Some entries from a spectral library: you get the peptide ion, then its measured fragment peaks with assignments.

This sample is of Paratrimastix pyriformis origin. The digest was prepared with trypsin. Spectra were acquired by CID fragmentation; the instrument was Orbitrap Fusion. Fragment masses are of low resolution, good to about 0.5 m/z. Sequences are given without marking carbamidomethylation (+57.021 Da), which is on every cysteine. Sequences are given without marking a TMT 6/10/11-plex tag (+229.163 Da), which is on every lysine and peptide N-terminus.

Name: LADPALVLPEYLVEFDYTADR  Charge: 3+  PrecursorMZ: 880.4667
361.1:15[y3+] 390.2:17 405.8:18 455.4:30[b7++] 462.2:17[y4+] 463.2:10 475.4:8 503.0:8 511.9:40[b8++] 602.3:13
625.3:49[y5+] 626.2:20[y5+ M+1] 697.6:15[b5+ or b11-H2O++] 706.6:58[b11++] 707.9:9 715.3:11 731.3:18 732.3:12 740.3:36[y6+] 741.2:13[y6+ M+1]
746.4:11 763.2:100[b12++] 764.6:9 800.8:12 809.4:38[y13++] 810.4:58[b6+] 811.5:27[b6+ M+1] 812.4:52[b13++] 813.0:59 827.0:18
844.3:9 845.2:20 864.0:19 868.3:11[b14-H2O++] 869.2:26 869.9:18 871.7:13 887.4:15[y7+] 888.5:12 909.5:51[b7+]
910.4:40 911.7:10 937.5:10 951.1:22 970.3:13 993.3:11 1016.5:53[y8+] 1017.5:22[y8+ M+1] 1022.6:93[b8+] 1023.6:68[b8+ M+1]
1024.6:10 1089.5:11[b17++] 1090.2:17 1098.7:8[y9-NH3+] 1106.6:16 1115.6:26[y9+] 1116.5:27 1140.5:48[b18++] 1167.2:28 1228.8:11[y10+]
1524.8:8[b12+] 1599.9:8[y13-H2O+] 1617.8:21[y13+] 1618.9:23[y13+ M+1]
Est. probability: 99%